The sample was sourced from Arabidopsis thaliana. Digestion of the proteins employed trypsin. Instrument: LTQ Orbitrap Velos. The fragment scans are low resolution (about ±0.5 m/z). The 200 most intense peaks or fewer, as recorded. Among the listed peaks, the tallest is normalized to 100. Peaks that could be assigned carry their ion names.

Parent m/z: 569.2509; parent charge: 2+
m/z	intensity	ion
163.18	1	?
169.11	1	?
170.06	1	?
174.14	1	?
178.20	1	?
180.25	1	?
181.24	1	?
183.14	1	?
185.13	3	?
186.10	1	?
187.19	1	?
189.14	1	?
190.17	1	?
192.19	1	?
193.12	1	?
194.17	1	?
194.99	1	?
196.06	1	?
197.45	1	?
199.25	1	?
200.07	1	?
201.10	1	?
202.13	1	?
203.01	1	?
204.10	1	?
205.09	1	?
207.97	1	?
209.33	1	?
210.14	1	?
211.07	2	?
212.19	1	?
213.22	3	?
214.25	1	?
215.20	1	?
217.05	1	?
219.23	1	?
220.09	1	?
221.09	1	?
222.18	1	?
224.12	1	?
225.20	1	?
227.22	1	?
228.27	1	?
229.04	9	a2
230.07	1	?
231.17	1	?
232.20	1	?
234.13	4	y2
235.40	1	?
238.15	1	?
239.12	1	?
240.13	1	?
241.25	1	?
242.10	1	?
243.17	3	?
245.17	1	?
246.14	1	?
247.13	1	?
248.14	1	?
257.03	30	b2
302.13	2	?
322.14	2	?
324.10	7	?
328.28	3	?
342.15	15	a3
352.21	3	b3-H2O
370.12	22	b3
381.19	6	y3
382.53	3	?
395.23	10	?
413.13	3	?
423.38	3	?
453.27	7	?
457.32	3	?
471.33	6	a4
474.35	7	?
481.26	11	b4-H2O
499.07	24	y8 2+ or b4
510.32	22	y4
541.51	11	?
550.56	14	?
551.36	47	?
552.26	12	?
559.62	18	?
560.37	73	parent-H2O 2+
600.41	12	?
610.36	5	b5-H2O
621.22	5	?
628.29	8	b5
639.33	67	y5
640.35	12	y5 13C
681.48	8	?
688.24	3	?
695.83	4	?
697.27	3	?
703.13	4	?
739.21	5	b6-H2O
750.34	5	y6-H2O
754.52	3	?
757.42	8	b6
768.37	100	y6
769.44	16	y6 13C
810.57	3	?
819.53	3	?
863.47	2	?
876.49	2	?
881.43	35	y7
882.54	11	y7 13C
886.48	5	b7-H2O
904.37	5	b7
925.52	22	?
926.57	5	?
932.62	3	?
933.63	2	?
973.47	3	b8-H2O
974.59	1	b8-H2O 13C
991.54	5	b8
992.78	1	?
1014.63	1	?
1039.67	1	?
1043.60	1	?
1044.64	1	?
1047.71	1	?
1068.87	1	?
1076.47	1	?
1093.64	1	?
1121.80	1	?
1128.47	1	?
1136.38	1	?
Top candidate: (+26)-DDLEEEFSK (0.85); alternatively none of these (0.15)
Monoisotopic mass: 1136.4873 Da
Error: -0.1 ppm
Share of listed intensity explained: 65%
Cleavages seen: 7 of 8
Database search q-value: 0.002
Precursor neutral mass: 1136.487 Da